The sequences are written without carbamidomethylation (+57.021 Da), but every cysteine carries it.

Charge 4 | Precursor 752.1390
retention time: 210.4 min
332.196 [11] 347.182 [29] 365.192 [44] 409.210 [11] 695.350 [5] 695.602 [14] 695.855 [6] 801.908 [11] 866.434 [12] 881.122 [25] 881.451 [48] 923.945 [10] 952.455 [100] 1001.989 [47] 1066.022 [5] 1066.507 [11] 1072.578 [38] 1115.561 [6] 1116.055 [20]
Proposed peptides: {"NIHPSKVVQVGDEVEVMVLDIDEERR": 0.90}
Modifications: none
Error: -0.6 ppm
Intensity explained: 77%
Bond coverage: 9 of 25
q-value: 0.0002
From protein: 30S ribosomal protein S1 (rpsA, Q88M03)
Protein positions: 333-358
Species: Pseudomonas putida
Observed mass: 3004.527 Da
Stretches of unproven order: N1-H3, P4-V7, V14-D20, I21-R26
Fragment ions:
332.196 [11][n/a] 347.182 [29][b3-18] 365.192 [44][b3] 409.210 [11][y6^2] 695.350 [5][n/a] 695.602 [14][n/a] 695.855 [6][n/a] 801.908 [11][y13^2] 866.434 [12][y14^2] 881.122 [25][y23^3] 881.451 [48][y23^3 M+1] 923.945 [10][y15^2] 952.455 [100][y16^2] 1001.989 [47][y17^2] 1066.022 [5][y18^2] 1066.507 [11][n/a] 1072.578 [38][n/a] 1115.561 [6][y19^2] 1116.055 [20][n/a]

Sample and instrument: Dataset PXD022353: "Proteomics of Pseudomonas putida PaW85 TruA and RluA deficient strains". Organism(s): Pseudomonas putida KT2440. Recorded for this sample: strain: PaW85 (KT2440 isogenic); material: whole cells; genotype: truA deletion; medium: M9 glucose + casamino acids; time: mid-log phase. The peptides come from proteins digested with trypsin. Instrument: LTQ Orbitrap XL.